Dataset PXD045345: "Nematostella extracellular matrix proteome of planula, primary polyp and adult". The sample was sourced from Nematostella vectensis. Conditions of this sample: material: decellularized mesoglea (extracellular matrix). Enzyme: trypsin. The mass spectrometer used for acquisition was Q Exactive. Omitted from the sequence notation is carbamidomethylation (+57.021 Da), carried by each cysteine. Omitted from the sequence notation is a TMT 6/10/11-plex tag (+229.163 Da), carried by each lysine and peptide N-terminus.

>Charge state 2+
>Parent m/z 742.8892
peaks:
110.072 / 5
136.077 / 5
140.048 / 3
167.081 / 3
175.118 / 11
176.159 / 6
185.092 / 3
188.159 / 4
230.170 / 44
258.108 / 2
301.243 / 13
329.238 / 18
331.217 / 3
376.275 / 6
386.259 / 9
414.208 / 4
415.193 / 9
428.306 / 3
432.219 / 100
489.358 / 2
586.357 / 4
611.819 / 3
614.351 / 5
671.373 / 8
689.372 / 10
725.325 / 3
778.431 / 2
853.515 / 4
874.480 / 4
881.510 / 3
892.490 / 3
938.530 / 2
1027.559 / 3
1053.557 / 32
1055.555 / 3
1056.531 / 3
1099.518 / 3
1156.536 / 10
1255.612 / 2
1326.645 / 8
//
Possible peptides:
* VGPMGPIGDP[Oxidation]GSR (70%)
Matched peaks: [(175.118, "y1 +R"), (432.219, "y4 +P[Oxidation]GS"), (1099.518, "y11"), (1156.536, "y12 +G"), (329.238, "b1 +V"), (386.259, "b2 +G"), (614.351, "b4 +PM"), (671.373, "b5 +G"), (881.510, "b7 +PI"), (938.530, "b8 +G"), (1053.557, "b9 +D"), (414.208, "y4-H2O"), (415.193, "y4-NH3"), (301.243, "a1"), (586.357, "a4"), (853.515, "a7"), (258.108, "P[Oxidation]GS internal"), (230.170, "intact tag")]